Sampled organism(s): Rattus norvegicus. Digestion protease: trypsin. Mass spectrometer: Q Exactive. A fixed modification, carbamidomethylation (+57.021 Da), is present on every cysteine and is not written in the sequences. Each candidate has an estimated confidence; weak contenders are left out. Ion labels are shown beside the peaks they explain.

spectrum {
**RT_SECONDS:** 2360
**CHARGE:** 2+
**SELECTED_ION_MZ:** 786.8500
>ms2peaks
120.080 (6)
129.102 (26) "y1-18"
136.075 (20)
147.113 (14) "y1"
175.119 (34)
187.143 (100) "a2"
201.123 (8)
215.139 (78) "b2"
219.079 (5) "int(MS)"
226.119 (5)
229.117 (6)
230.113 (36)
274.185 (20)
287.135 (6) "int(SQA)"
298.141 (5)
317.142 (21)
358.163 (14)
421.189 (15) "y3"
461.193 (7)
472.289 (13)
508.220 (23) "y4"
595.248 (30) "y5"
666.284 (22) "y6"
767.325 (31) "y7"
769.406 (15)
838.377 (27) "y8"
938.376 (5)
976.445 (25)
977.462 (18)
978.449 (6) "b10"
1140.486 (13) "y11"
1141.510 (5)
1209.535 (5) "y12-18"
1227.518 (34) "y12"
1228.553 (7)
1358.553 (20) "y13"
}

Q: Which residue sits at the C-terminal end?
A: Lysine, K.

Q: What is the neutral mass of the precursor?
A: (m/z − 1.00728) × 2 = 1571.685 Da.

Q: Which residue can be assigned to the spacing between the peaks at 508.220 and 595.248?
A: A difference of 87.028 is observed; it matches serine (S), residue mass 87.032.

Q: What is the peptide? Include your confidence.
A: TLMSSSQATASSCNK
Confidence in the match: almost certain
Lower-ranked matches: nothing close

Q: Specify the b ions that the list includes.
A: b2 and b10.

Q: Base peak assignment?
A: Peak m/z 187.143 -> a2: the first 2 residues (TL), charge 1+, minus CO.

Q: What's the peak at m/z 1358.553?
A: m/z 1358.553 is labelled y13, which refers to the last 13 residues (MSSSQATASSCNK), charge 1+.